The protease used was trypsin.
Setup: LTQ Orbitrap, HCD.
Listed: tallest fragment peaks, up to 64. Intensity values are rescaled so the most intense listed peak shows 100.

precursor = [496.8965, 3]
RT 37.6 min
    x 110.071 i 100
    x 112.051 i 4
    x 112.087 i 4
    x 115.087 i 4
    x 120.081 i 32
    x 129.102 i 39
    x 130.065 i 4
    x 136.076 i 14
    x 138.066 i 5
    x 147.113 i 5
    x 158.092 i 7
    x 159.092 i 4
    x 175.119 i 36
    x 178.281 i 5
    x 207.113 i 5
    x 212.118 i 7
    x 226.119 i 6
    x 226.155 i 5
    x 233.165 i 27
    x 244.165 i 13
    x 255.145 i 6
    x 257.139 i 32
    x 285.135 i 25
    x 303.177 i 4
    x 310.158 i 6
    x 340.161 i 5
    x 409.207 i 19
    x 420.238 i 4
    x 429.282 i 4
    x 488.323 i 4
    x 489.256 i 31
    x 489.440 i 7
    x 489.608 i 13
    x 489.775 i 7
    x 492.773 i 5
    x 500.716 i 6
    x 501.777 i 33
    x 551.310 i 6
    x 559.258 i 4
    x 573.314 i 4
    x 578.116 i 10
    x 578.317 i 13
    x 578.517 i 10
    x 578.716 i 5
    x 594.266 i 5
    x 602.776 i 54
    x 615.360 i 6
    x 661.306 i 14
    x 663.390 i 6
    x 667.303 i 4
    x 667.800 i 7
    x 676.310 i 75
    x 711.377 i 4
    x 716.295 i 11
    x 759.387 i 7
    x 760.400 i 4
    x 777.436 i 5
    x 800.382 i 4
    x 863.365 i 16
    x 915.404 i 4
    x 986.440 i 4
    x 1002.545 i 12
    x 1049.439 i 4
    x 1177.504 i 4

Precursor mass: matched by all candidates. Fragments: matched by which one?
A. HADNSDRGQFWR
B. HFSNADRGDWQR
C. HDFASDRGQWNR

B fits best.

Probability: 99%
Marked peaks:
ion	m/z
imm. H	110.07
y11^2	676.31
y10^2	602.78
y1	175.12
imm. F	120.08
a2	257.14
y3	489.26
b2	285.14
y6^2	409.21
y5	661.31
y11-NH3^2	667.80
y1-NH3	158.09
b9^2	500.72
y10-NH3^2	594.27
y8-NH3	986.44
imm. R-NH3	112.09
y7-NH3	915.40
y9^2	559.26
y2	303.18
y6-NH3	800.38
y11-H2O^2	667.30
imm. W	159.09